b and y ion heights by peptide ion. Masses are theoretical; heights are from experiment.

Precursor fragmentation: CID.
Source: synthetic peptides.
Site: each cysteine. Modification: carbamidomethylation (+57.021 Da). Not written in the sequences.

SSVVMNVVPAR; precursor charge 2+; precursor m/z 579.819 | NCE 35
175.0713:6 b(2)
246.1561:2 y(2)
274.1397:6 b(3)
328.1979:2 y(6)++
343.2088:100 y(3)
373.2082:10 b(4)
393.7182:2 y(7)++
442.2773:57 y(4)
443.2524:13 y(8)++
504.2487:12 b(5)
536.3026:3 y(10)++
541.3456:13 y(5)
618.2916:4 b(6)
655.3886:22 y(6)
717.3600:28 b(7)
786.4291:25 y(7)
816.4284:43 b(8)
885.4975:14 y(8)
913.4811:3 b(9)
984.5182:8 b(10)

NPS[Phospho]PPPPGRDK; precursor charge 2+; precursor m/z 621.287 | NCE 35
379.1013:1 b(3)
432.2403:10 y(8)++
515.7395:14 y(9)++
564.2659:4 y(10)++
572.3151:100 y(5)
573.2068:59 b(5)
669.3679:1 y(6)
863.4734:3 y(8)

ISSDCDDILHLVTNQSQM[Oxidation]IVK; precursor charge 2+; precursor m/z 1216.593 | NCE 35
678.2399:8 b(6)
721.3913:17 y(6)
793.2668:25 b(7)
849.4499:17 y(7)
877.9771:8 y(15)++
899.9174:17 b(16)++
906.3510:25 b(8)
935.4906:8 y(16)++
963.4928:25 y(8)
1015.5059:8 y(17)++
1019.4350:17 b(9)
1037.4645:17 b(18)++
1064.5405:75 y(9)
1094.0065:33 b(19)++
1143.5406:25 b(20)++
1156.4939:67 b(10)
1160.0514:17 y(20)++
1163.6089:100 y(10)
1269.5780:67 b(11)
1276.6930:42 y(11)
1368.6464:75 b(12)
1413.7518:50 y(12)
1469.6941:17 b(13)
1526.8359:17 y(13)
1639.9200:17 y(14)
1754.9469:8 y(15)

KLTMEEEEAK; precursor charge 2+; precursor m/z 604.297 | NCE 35
218.1499:19 y(2)
242.1863:6 b(2)
343.2340:2 b(3)
347.1925:4 y(3)
474.2745:2 b(4)
476.2351:9 y(4)
531.2446:3 b(9)++
732.3597:7 b(6)
734.3203:13 y(6)
861.4022:8 b(7)
865.3608:19 y(7)
966.4084:100 y(8)
990.4448:61 b(8)
1061.4819:23 b(9)
1079.4926:65 y(9)

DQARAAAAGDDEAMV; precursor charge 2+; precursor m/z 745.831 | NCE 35
249.1267:2 y(2)
320.1638:1 y(3)
471.2310:3 b(4)
542.2681:4 b(5)
564.2334:1 y(5)
586.2523:4 b(12)++
613.3052:17 b(6)
621.7709:33 b(13)++
624.2879:2 y(13)++
684.3423:16 b(7)
687.2911:100 b(14)++
736.2818:8 y(7)
755.3795:15 b(8)
807.3189:10 y(8)
812.4009:2 b(9)
878.3560:9 y(9)
927.4279:4 b(10)
949.3931:3 y(10)
1020.4302:2 y(11)
1042.4548:2 b(11)
1171.4974:4 b(12)
1242.5345:16 b(13)
1247.5685:2 y(13)

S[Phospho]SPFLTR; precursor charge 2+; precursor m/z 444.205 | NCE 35
175.1190:8 y(1)
255.0377:57 b(2)
276.1666:37 y(2)
317.1896:48 y(5)++
352.0904:1 b(3)
360.7056:2 y(6)++
389.2507:14 y(3)
499.1588:7 b(4)
536.3191:10 y(4)
612.2429:9 b(5)
633.3719:100 y(5)
713.2906:2 b(6)

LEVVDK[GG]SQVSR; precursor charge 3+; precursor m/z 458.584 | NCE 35
175.1190:1 y(1)
243.1339:35 b(2)
262.1510:10 y(2)
288.6586:2 y(5)++
342.2024:9 b(3)
361.2194:16 y(3)
399.7214:1 b(6)++
409.7276:10 y(6)++
441.2708:6 b(4)
443.2375:2 b(7)++
467.2411:6 y(7)++
489.2780:8 y(4)
507.2667:7 b(8)++
516.7753:35 y(8)++
556.2977:6 b(5)
556.8010:10 b(9)++
566.3094:100 y(9)++
576.3100:6 y(5)
630.8307:12 y(10)++
798.4356:1 b(6)
933.4749:2 y(7)

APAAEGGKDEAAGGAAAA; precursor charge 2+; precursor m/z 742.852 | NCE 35
240.1343:5 b(3)
311.1714:5 b(4)
360.1878:1 y(5)
399.1931:9 b(9)++
417.2092:5 y(6)
440.2140:13 b(5)
463.7143:2 b(10)++
466.2276:2 y(11)++
488.2463:4 y(7)
497.2354:5 b(6)
523.2491:2 y(13)++
534.7515:3 b(12)++
554.2569:4 b(7)
559.2834:1 y(8)
563.2622:2 b(13)++
591.7729:7 b(14)++
623.2889:4 y(15)++
627.2914:35 b(15)++
662.8101:83 b(16)++
682.3519:6 b(8)
688.3260:5 y(9)
698.3286:100 b(17)++
707.3339:8 y(17)++
797.3788:5 b(9)
926.4214:12 b(10)
931.4479:3 y(11)
988.4694:2 y(12)
997.4585:16 b(11)
1045.4908:10 y(13)
1068.4956:20 b(12)
1125.5171:3 b(13)
1174.5334:2 y(14)
1182.5386:2 b(14)
1245.5706:2 y(15)
1253.5757:8 b(15)
1316.6077:3 y(16)

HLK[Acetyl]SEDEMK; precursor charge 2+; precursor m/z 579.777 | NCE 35
251.1503:34 b(2)
278.1533:36 y(2)
407.1959:40 y(3)
421.2558:11 b(3)
441.2036:1 b(7)++
506.7238:3 b(8)++
508.2878:3 b(4)
511.2472:16 y(8)++
522.2228:12 y(4)
637.3304:10 b(5)
651.2654:4 y(5)
738.2974:33 y(6)
752.3574:58 b(6)
881.4000:76 b(7)
908.4030:100 y(7)
1012.4404:31 b(8)
1021.4871:31 y(8)

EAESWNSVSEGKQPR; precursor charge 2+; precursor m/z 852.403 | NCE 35
272.1717:15 y(2)
400.2303:26 y(3)
401.2143:4 y(7)++
528.3253:4 y(4)
551.2860:4 y(10)++
585.3467:65 y(5)
644.3256:13 y(11)++
687.8417:59 y(12)++
714.3893:20 y(6)
716.8206:2 b(13)++
752.3630:22 y(13)++
787.8815:24 y(14)++
801.4213:100 y(7)
804.3159:4 b(7)
900.4897:30 y(8)
903.3843:7 b(8)
987.5218:41 y(9)
1101.5647:54 y(10)
1287.6440:13 y(11)
1304.5753:9 b(12)
1374.6760:9 y(12)
1432.6339:13 b(13)

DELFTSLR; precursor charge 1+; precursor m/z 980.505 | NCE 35
358.1609:3 b(3)
476.2827:2 y(4)
505.2293:1 b(4)
606.2770:4 b(5)
623.3511:3 y(5)
693.3090:1 b(6)
736.4352:47 y(6)
806.3931:2 b(7)
865.4778:100 y(7)

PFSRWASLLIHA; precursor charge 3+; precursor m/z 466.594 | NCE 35
227.1139:19 y(2)
244.6344:2 b(4)++
245.1284:8 b(2)
283.6867:1 y(5)++
327.2027:2 y(6)++
332.1605:2 b(3)
337.6741:4 b(5)++
340.1979:7 y(3)
362.7213:2 y(7)++
373.1927:15 b(6)++
416.7086:16 b(7)++
453.2820:14 y(4)
473.2507:11 b(8)++
488.2616:3 b(4)
529.7927:25 b(9)++
533.8115:6 y(9)++
566.3661:5 y(5)
577.3275:64 y(10)++
586.3348:9 b(10)++
650.8617:100 y(11)++
653.3981:11 y(6)
654.8642:7 b(11)++
674.3409:2 b(5)
724.4352:2 y(7)
745.3780:5 b(6)
832.4100:3 b(7)
945.4941:5 b(8)
1058.5781:9 b(9)